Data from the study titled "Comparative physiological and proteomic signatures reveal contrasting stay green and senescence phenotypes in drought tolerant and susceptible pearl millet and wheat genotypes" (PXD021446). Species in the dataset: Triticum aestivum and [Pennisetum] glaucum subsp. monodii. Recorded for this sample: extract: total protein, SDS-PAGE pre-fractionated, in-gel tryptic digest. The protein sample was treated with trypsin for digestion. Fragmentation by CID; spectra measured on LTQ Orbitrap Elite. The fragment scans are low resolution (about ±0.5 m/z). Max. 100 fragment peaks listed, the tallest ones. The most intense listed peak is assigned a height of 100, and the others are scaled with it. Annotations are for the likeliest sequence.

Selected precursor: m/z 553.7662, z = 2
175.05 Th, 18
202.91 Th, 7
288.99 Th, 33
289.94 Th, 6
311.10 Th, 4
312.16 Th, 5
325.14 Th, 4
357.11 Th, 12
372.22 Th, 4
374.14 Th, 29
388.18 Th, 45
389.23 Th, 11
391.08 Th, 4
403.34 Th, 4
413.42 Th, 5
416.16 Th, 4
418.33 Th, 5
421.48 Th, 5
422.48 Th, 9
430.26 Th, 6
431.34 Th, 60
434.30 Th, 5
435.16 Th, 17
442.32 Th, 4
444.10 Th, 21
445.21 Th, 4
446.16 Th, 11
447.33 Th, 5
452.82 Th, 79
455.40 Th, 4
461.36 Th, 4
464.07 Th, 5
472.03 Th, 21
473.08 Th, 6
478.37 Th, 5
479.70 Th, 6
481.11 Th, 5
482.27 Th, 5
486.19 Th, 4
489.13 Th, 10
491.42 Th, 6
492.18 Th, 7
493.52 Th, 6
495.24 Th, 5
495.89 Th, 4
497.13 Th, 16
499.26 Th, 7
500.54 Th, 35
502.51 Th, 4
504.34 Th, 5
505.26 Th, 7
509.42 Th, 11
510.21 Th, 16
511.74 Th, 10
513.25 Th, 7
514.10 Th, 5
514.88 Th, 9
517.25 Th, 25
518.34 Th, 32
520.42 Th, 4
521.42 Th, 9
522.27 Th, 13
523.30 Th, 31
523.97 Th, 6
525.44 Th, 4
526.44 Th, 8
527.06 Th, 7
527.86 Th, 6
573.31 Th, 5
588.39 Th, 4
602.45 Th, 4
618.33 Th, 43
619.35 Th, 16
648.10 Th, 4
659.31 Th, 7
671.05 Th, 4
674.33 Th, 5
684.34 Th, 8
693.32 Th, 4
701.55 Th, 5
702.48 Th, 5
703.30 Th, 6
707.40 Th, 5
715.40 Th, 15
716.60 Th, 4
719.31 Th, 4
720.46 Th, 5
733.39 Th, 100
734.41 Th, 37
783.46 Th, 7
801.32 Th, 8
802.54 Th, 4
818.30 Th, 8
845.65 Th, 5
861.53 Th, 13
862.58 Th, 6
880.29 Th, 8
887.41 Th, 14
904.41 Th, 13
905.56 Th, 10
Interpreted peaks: 288.99 = y3 | 388.18 = y4 | 517.25 = y5 | 618.33 = y6 | 733.39 = y7 | 904.41 = y8 | 452.82 = y8++ | 518.34 = y9++ | 374.14 = b3 | 489.13 = b4 | 719.31 = b6 | 818.30 = b7 | 499.26 = y5-H2O | 887.41 = y8-NH3 | 357.11 = b3-NH3 | 801.32 = b7-NH3 | 175.05 = y1 or a2 | 389.23 = y4 isotope | 619.35 = y6 isotope | 734.41 = y7 isotope
Best hit: AMK[Carbamyl]DTEVGGR
Reliability: 0.90
Modified residues: carbamylation on K3
Precursor error: -0.7 ppm
Intensity explained: 46%
Order not shown by the fragments: G8-R10